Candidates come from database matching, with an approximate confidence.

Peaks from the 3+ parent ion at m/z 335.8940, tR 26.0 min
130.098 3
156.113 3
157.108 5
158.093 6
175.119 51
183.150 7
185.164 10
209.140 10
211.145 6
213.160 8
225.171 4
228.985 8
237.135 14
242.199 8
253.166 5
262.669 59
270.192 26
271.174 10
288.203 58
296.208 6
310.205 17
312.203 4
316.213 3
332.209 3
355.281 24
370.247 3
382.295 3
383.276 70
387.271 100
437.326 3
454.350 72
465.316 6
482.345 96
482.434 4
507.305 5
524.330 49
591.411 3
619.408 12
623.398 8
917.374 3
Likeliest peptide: RLLVHVLR - 99%
Chemical formula: C46H84N16O9; Theoretical neutral mass: 1004.6607 Da; Precursor error: -0.5 ppm; Share of listed intensity explained: 93%; Measured neutral mass: 1004.660 Da
Peak assignments: 157.108 y1-H2O; 158.093 y1-NH3; 175.119 y1; 185.164 int LV-CO; 209.140 int VH-CO; 213.160 int LV; 237.135 int VH; 242.199 a2; 253.166 b2-NH3; 262.669 y4(2+); 270.192 b2; 271.174 y2-NH3; 288.203 y2; 310.205 b5(2+); 312.203 y5(2+); 355.281 a3; 370.247 y3-NH3; 383.276 b3; 387.271 y3; 454.350 a4; 465.316 b4-NH3; 482.345 b4; 507.305 y4-NH3; 524.330 y4; 591.411 a5; 619.408 b5; 623.398 y5

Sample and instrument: Sample details: organism: Metallosphaera javensis and Candidatus Micrarchaeota ARM-1; material: whole cells; treatment: co-culture with symbiont ARM-1. Peptides were generated by digestion with trypsin. Spectra from Orbitrap Exploris 480, fragmentation method HCD.